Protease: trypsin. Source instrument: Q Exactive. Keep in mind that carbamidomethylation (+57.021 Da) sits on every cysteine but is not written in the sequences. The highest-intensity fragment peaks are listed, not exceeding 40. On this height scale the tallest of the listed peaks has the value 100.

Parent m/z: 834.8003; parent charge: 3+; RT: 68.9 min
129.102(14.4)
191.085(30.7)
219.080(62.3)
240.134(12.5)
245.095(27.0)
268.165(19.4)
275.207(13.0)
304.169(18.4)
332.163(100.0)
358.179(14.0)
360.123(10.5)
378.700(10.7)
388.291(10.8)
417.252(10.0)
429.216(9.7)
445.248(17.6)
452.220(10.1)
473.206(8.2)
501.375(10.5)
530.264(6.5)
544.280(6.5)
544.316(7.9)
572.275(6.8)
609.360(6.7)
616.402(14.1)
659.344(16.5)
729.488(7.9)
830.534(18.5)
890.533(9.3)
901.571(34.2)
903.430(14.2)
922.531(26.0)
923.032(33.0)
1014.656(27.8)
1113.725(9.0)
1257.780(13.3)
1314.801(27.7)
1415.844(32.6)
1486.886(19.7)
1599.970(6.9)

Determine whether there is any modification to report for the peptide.
Yes, it is modified: oxidation on M1 and oxidation on M8.

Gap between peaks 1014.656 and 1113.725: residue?
Observed 99.069, residue mass 99.068, matched to valine (V).

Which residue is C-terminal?
Lysine (K).

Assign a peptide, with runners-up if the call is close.
M[+15.9949]ALIVDPM[+15.9949]LATGGSVIATIDLLKK
Match confidence: secure

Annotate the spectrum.
129.102: y1-H2O
191.085: a2
219.080: b2
245.095: PM[+15.9949] internal
268.165: b3-CH4SO
275.207: y2
304.169: a3
332.163: b3
358.179: PM[+15.9949]L internal
360.123: DPM[+15.9949] internal
388.291: y3
417.252: a4
429.216: PM[+15.9949]LA internal
445.248: b4
473.206: DPM[+15.9949]L internal
501.375: y4
530.264: PM[+15.9949]LAT internal
544.316: b5
616.402: y5
659.344: b6
729.488: y6
830.534: y7
890.533: y18-CH4SO^2
901.571: y8
903.430: b8
922.531: y18^2
923.032: y18^2+i
1014.656: y9
1113.725: y10
1257.780: y12
1314.801: y13
1415.844: y14
1486.886: y15
1599.970: y16

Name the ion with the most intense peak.
Assignment for m/z 332.163: b3, i.e. the first 3 residues (MAL), charge 1+.

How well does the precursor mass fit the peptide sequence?
Since the calculated m/z is 834.8022, the error works out to -2.3 ppm.

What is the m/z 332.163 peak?
The peak at m/z 332.163 comes from b3, that is, the first 3 residues (MAL), charge 1+.

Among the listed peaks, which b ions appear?
b2, b3, b4, b5, b6 and b8.